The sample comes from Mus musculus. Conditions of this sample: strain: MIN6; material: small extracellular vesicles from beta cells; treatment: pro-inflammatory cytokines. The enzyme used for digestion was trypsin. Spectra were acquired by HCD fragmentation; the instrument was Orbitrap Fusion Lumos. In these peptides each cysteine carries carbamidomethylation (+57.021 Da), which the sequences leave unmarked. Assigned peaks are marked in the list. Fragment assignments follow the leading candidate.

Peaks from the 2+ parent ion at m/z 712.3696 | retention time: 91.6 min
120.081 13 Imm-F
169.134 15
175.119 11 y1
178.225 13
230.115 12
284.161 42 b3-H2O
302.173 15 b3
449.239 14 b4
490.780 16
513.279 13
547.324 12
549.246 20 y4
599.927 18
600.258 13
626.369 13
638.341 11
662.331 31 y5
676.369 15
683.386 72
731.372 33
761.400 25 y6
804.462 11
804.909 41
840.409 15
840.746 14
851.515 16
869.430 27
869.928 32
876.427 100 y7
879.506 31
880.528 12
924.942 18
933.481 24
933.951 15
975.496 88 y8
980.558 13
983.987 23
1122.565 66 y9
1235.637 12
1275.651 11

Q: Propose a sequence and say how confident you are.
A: STLFVDVLENMR (prob. 0.99)
Likely co-fragmented peptide: VREQLGPVTQEFWDNLEKETASLR (4+, m/z 712.12): b4 513.279, y5 547.324, y6 676.369, b6 683.386, y7 804.462, b8 879.506, b9 980.558, y11 1275.651